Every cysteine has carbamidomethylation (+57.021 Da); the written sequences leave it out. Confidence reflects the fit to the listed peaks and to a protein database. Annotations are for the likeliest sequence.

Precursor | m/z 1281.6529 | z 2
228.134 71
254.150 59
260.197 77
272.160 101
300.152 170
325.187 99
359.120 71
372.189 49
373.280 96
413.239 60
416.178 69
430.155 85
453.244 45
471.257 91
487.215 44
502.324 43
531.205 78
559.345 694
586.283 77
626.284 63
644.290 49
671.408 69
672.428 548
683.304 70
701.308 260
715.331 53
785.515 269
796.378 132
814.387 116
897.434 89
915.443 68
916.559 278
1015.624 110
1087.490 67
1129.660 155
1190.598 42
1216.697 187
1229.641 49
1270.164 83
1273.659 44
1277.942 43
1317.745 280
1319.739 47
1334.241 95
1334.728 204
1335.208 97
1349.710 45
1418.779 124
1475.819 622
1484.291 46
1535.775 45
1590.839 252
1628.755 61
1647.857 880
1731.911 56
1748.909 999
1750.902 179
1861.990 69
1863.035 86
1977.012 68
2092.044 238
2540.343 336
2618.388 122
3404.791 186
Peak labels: 260.197 = y2, 373.280 = y3, 502.324 = y4, 559.345 = y5, 672.428 = y6, 785.515 = y7, 916.559 = y8, 1015.624 = y9, 1129.660 = y10, 1216.697 = y11, 1317.745 = y12, 1418.779 = y13, 1475.819 = y14, 1590.839 = y15, 1647.857 = y16, 1748.909 = y17, 1861.990 = y18, 1977.012 = y19, 2092.044 = y20, 272.160 = b3, 471.257 = b5, 586.283 = b6, 701.308 = b7, 814.387 = b8, 915.443 = b9, 1087.490 = b11, 254.150 = b3-H2O, 325.187 = b4-H2O, 453.244 = b5-H2O, 683.304 = b7-H2O, 796.378 = b8-H2O, 897.434 = b9-H2O, 1628.755 = b17-H2O, 359.120 = int QDD, 372.189 = int ATAQ, 413.239 = int IIGE, 416.178 = int TAQD, 430.155 = int AQDD
Suggested sequence: VATAQDDITGDGTTSNVMIIGELLK, almost certain, 99%
PTMs: none
Formula: C108H184N28O41S
Theoretical neutral mass: 2561.2894 Da
Bond coverage: 20 of 24
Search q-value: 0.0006
Precursor neutral mass: 2561.291 Da
Order taken from the database: V1-T3, A4-Q5, L24-K25

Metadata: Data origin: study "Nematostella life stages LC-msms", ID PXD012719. Organism: Nematostella vectensis. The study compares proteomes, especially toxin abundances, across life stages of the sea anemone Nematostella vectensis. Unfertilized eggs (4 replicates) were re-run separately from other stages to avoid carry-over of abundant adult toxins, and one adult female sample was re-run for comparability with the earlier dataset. Proteins were proteolysed with trypsin. Instrument used: Q Exactive. The software merged each recognised isotope cluster into one peak at charge 1.